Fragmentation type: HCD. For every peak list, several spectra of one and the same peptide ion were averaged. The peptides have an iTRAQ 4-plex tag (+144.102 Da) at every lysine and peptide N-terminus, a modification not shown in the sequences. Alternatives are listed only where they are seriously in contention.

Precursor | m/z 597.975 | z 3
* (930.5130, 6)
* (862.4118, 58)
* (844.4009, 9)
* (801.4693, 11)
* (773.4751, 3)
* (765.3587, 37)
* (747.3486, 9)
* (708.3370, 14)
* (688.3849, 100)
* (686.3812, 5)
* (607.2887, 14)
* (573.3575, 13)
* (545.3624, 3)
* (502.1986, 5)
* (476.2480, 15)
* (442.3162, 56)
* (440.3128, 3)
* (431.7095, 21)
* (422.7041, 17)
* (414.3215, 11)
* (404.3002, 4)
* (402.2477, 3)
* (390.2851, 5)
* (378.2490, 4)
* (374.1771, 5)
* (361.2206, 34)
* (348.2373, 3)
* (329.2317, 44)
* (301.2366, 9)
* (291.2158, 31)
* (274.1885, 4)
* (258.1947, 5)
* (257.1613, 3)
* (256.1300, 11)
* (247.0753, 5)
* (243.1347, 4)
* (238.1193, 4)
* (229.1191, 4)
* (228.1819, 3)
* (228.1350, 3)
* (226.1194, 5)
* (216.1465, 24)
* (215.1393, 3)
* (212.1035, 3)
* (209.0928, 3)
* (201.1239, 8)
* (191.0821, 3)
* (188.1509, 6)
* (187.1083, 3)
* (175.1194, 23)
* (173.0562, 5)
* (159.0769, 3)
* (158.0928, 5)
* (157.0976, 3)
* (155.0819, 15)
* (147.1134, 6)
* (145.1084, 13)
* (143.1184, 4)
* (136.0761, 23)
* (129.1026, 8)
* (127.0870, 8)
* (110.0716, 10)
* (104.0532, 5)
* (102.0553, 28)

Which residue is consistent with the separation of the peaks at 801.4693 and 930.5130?
The observed gap, 129.0437, agrees with the residue mass of glutamate (E), 129.0426.

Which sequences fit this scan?
AILMDLEPGTMDSVR, probability 99%

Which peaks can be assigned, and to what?
688.3849 b5 | 862.4118 y8 | 442.3162 b3 | 329.2317 b2 | 765.3587 y7 | 361.2206 y3 | 102.0553 immonium E | 216.1465 b1 | 175.1194 y1 | 431.7095 y8^2 | 422.7041 y8-H2O^2 | 476.2480 y4 | 155.0819 int(PG) | 708.3370 y6 | 607.2887 y5 | 145.1084 cleaved tag | 573.3575 b4 | 414.3215 a3 | 256.1300 int(PGT) | 801.4693 b6 | 844.4009 y8-H2O | 747.3486 y7-H2O | 301.2366 a2 | 201.1239 int(DL-CO) | 127.0870 int(PG-CO) | 930.5130 b7 | 188.1509 a1 | 104.0532 immonium M | 247.0753 int(MD) | 502.1986 int(PGTMD) | 374.1771 y7-H2O^2 | 158.0928 y1-NH3 | 243.1347 int(LE) | 238.1193 int(PGT-H2O) | 274.1885 y2 | 229.1191 int(DL) | 545.3624 a4 | 187.1083 int(SV) | 773.4751 a6 | 215.1393 int(LE-CO) | 159.0769 int(GT) | 257.1613 y2-NH3

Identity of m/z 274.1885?
The ion y2 accounts for m/z 274.1885: the last 2 residues (VR), charge 1+.

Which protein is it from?
Tubulin beta chain (PF10_0084, Q7KQL5), residues 63 to 77.

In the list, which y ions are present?
y1, y2, y3, y4, y5, y6, y7 and y8.